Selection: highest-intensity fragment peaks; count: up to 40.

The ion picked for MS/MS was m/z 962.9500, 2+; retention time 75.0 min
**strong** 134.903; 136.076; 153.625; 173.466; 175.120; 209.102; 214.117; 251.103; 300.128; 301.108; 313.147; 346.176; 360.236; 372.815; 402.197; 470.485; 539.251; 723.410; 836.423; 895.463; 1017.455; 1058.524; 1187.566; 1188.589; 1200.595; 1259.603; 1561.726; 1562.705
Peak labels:
136.076	imm. Y
175.120	y_1
251.103	b_2
346.176	b_3-H2O
360.236	y_3
723.410	y_6
895.463	y_8
1058.524	y_9
1187.566	y_10
1561.726	y_14
Possible sequences:
1. YSISDTAEYGDYSIGKR	0.99
Mods: none
Molecular formula: C84H125N21O31
Calculated monoisotopic mass: 1923.8850 Da
Cleavages seen: 8 of 16
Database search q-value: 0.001

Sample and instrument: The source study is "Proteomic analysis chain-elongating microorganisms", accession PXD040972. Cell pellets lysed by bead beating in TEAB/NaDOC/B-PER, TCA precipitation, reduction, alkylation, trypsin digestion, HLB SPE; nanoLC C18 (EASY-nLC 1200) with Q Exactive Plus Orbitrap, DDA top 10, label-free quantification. Recorded for this sample: organism: Clostridium kluyveri-dominated enrichment culture; material: cell pellet; medium: mineral medium. Protein digestion was performed with trypsin. Fragmentation was done with HCD.